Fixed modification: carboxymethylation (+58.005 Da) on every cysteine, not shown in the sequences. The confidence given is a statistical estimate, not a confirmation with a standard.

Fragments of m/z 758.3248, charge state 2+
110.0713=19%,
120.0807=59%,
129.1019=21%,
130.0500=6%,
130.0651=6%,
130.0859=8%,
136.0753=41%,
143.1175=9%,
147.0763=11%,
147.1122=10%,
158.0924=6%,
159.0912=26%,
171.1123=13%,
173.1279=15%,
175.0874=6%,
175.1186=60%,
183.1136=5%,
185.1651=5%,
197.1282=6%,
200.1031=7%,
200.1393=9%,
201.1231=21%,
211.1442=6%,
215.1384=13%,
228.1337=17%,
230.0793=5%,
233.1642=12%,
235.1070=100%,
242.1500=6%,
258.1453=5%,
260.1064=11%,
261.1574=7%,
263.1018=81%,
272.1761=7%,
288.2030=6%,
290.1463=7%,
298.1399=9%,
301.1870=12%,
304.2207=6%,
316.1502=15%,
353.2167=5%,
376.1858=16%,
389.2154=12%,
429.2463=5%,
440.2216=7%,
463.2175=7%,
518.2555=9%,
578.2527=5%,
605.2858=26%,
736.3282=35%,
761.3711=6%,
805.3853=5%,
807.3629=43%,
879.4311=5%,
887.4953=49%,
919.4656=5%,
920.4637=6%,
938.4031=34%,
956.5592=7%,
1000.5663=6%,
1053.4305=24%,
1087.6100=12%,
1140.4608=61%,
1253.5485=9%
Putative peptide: DFLSDMAMSEVDR
Confidence in the match: 99%
Modified residues: none | Chemical formula: C62H98N16O24S2 | Calculated mass: 1514.6381 Da | Mass error: -2.0 ppm | Explained intensity: 61% | Cleavages seen: 11 of 12 | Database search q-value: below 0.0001 | Order not fixed by the main ion series: D1-F2
Peaks accounted for: [(120.0807, "Imm-F"), (158.0924, "y1-NH3"), (173.1279, "LS-CO internal"), (175.1186, "y1"), (183.1136, "LS-H2O internal"), (201.1231, "LS internal"), (233.1642, "FL-CO internal"), (235.1070, "a2"), (261.1574, "FL internal"), (263.1018, "b2"), (290.1463, "y2"), (298.1399, "LSD-H2O internal"), (316.1502, "LSD internal"), (376.1858, "b3"), (389.2154, "y3"), (463.2175, "b4"), (518.2555, "y4"), (605.2858, "y5"), (736.3282, "y6"), (807.3629, "y7"), (938.4031, "y8"), (1053.4305, "y9"), (1140.4608, "y10"), (1253.5485, "y11")]
Another precursor seems to contribute: GLMQSLPTFIQGPK (2+), giving y1 147.1122, b2 171.1123, y3 301.1870, y4 429.2463, y8 887.4953, y10 1087.6100

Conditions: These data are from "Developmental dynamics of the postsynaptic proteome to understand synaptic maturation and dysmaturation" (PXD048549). Species in the dataset: Callithrix jacchus and Mus musculus. Recorded for this sample: health: normal; time: adult; extract: postsynaptic density fraction. Protease: trypsin. Fragment spectra were generated by HCD and measured on Q Exactive HF-X.